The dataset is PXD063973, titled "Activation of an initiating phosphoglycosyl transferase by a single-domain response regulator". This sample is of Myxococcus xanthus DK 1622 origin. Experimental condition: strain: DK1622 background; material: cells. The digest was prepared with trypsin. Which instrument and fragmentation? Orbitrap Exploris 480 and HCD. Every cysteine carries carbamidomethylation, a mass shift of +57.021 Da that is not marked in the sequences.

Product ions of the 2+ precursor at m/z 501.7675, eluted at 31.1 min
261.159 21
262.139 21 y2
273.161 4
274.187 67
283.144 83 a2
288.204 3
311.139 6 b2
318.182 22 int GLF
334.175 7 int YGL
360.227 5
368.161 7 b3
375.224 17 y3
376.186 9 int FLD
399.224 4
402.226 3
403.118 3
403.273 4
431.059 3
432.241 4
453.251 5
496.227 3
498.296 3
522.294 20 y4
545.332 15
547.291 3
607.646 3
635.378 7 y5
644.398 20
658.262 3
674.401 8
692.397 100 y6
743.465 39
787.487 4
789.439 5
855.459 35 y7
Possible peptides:
#1 FYGLFLDK - 99%
Elemental formula: C51H71N9O12 | Calculated mass: 1001.5222 Da | Precursor error: -1.8 ppm | Share of listed intensity explained: 59% | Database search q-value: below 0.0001 | Protein match: Cytochrome P450 family protein (MXAN_1743, Q1DBI0) | Precursor neutral mass: 1001.520 Da
Probable second peptide in the scan: FLVVLGEVK [z=2] - 261.159: b2, 360.227: b3, 545.332: y5, 644.398: y6, 743.465: y7